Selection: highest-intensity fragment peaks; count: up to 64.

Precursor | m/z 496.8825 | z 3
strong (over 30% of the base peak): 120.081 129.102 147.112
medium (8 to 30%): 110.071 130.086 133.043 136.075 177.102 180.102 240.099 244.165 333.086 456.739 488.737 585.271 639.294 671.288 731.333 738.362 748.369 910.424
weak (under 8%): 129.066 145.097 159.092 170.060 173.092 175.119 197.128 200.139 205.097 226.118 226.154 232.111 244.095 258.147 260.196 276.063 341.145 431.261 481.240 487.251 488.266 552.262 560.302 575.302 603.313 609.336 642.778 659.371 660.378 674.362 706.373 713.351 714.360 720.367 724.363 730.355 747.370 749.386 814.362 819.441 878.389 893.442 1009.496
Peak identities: imm F at 120.08 | y1-H2O at 129.10 | y1-NH3 at 130.09 | imm C(cam) at 133.04 | imm Y at 136.08 | y1 at 147.11 | a2 at 177.10 | b2 at 205.10 | int GDC[+57.0215] at 333.09 | y4 at 481.24 | y10^2+ at 585.27 | y5 at 609.34 | y11^2+ at 642.78 | y12^2+ at 671.29 | y6 at 724.36 | y8 at 910.42 | y9 at 1009.50
Shortlist:
1. FGDC[+57.0215]VGEDKYGNK, 0.90
Elemental formula: C63H93N17O23S | Mass error: -6.3 ppm | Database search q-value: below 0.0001 | Species: Nasonia vitripennis | Precursor neutral mass: 1487.626 Da | Order not fixed by the main ion series: G6-E7, Y10-N12

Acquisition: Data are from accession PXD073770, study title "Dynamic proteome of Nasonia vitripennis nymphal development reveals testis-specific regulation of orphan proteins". The sample material stems from Nasonia vitripennis. Digest: trypsin. The experiment used Q Exactive HF as its mass spectrometer.